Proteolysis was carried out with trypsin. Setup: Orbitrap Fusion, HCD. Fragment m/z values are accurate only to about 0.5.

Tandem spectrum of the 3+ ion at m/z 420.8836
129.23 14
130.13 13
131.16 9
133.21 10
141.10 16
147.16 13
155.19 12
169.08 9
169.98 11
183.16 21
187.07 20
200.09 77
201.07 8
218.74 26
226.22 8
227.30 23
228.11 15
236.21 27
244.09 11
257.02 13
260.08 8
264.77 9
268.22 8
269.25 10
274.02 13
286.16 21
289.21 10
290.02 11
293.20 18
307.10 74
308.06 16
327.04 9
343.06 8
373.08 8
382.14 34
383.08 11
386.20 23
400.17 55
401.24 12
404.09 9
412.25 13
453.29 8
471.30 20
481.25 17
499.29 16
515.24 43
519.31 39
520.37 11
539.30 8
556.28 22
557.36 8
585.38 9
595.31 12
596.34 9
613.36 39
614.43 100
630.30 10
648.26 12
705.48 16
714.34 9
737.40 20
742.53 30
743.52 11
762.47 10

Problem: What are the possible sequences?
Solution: ERNVGGEVLC(cam)K
Probability: 0.99

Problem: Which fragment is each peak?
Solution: 307.10 (y(2)), 400.17 (b(3)), 519.31 (y(4)), 613.36 (b(6)), 382.14 (y(7)++ or b(3)-H2O), 556.28 (b(5)), 286.16 (b(2)), 471.30 (a(4)), 481.25 (b(4)-H2O), 499.29 (b(4)), 147.16 (y(1)), 595.31 (b(6)-H2O), 401.24 (b(3) isotope), 648.26 (y(5)), 520.37 (y(4) isotope), 762.47 (y(7)), 539.30 (b(5)-NH3)

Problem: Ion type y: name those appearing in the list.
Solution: y1, y2, y4, y5 and y7.

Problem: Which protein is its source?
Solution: Small ribosomal subunit protein uS8 (rpsH, A0A1S1PAI5), residues 119 to 129.

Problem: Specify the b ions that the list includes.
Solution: b2, b3, b4, b5 and b6.